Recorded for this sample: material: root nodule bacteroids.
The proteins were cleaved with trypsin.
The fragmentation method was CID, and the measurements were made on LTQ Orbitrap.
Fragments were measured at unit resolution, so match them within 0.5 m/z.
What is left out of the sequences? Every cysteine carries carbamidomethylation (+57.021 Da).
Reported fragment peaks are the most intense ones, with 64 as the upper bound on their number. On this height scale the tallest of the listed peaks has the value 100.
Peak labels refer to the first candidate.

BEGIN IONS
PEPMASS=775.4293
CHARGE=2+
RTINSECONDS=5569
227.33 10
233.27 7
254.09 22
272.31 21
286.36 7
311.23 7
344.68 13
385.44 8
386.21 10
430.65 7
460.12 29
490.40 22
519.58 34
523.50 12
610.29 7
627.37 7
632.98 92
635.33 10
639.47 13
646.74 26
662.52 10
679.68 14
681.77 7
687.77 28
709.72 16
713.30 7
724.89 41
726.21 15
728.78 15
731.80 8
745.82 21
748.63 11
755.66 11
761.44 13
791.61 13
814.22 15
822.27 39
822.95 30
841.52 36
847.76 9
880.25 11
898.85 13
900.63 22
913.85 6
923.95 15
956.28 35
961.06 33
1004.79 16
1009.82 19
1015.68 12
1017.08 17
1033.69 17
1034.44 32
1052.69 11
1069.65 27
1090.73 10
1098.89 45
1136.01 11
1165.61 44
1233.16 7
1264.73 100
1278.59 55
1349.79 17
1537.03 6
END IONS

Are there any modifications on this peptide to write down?
No, there is none to report.

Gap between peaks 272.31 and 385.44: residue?
Taking the difference yields 113.13, in agreement with leucine or isoleucine (L/I), residue mass 113.08.

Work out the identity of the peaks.
272.31	y2 +PR
385.44	y3 +L
627.37	y5 +EI
841.52	y7 +LT
1004.79	y8 +Y
1264.73	y10 +PY
632.98	y10++
726.21	y11++ +W
286.36	b2 +VW
822.27	b6
1052.69	b8 +TE
1165.61	b9 +I
1278.59	b10 +L
254.09	y2-H2O
610.29	y5-NH3
1034.44	b8-H2O

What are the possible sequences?
1) VWPYYLTEILPR, almost certain